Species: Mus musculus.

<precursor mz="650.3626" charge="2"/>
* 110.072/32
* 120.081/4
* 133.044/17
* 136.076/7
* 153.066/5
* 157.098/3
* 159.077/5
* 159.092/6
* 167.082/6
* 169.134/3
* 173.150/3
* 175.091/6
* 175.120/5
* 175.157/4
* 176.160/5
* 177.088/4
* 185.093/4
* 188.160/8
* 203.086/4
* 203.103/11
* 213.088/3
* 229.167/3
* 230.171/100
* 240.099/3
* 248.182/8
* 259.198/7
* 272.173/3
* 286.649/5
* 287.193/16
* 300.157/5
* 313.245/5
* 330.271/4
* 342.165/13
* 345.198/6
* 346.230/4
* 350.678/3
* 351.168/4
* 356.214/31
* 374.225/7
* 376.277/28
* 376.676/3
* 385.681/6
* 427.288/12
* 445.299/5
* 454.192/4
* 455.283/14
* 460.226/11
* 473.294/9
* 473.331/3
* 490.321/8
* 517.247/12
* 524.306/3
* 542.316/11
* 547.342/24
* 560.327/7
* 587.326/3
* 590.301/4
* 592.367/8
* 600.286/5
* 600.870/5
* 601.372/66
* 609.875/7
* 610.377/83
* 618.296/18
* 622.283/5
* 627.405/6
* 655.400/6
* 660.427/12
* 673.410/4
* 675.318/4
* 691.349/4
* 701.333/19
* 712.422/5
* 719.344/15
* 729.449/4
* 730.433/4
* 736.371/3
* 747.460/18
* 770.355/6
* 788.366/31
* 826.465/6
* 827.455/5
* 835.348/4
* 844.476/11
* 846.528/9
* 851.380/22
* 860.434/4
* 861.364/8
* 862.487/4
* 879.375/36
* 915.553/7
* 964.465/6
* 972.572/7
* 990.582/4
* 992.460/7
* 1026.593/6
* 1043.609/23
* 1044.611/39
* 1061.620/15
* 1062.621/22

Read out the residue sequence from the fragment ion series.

Precursor m/z 650.3626 at 2+ works out to 1298.711 Da neutral mass.

y ions, from the C-terminus, starting at water plus a proton (19.018):
y1 376.277: +357.259 = K(+229.16)
y2 490.321: +114.044 = N
y3 547.342: +57.021 = G
y4 660.427: +113.085 = L/I
y5 747.460: +87.033 = S
y6 846.528: +99.068 = V
Last y ion to MH+: 453.19 = a gap, not read here

b ladder, read from the N-terminal end, beginning with a proton (1.007):
b1 287.193: +286.186 = G with the terminal +229.16
b2 454.192: +166.999 = S(+79.97)

The match is [TMT6plex]-GS[Phospho]VSLGNK[TMT6plex] (calculated mass 1298.700 Da). These steps cannot tell L from I.

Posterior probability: 0.90
Peak annotations:
ion	m/z
tag ion	230.17
a1	259.20
b1	287.19
b2-H3PO4	356.21
y1	376.28
b2	454.19
b3-H3PO4	455.28
y2-NH3	473.29
y2	490.32
b4-H3PO4	542.32
y3	547.34
prec-H3PO4++	601.37
b4-H2O	622.28
b5-H3PO4	655.40
y4	660.43
b6-H3PO4	712.42
y5-H2O	729.45
y5-NH3	730.43
y5	747.46
b7-H3PO4	826.47
b7-H3PO4 isotope	827.46
y6	846.53
y7-H3PO4	915.55